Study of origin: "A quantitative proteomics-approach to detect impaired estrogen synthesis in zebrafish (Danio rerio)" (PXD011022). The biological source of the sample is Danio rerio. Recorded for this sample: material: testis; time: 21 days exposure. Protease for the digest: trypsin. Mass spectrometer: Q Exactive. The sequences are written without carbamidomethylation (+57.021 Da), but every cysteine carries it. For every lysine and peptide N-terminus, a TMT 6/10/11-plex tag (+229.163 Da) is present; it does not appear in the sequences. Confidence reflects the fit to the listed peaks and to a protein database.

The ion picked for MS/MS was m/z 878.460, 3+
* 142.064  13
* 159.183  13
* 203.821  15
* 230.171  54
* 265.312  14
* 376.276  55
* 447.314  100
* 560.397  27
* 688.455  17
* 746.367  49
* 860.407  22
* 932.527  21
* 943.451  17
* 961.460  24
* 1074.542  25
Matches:
1. WNTDNTLGTEINIEDQIAK (secure, 99%)
PTMs: only the fixed ones; Chemical formula: C109[13C]8H187N27[15N]2O39; Calculated monoisotopic mass: 2632.3750 Da; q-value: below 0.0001; Protein match: Non-selective voltage-gated ion channel VDAC2 (vdac2, Q8AWD0); Protein positions: 75-93; Species: Danio rerio; Observed mass: 2632.358 Da
Assigned peaks: 447.31: y2, 376.28: y1, 230.17: intact tag, 746.37: b4, 560.40: y3, 1074.54: b7, 961.46: b6, 860.41: b5, 932.53: y6, 688.46: y4, 943.45: b6-H2O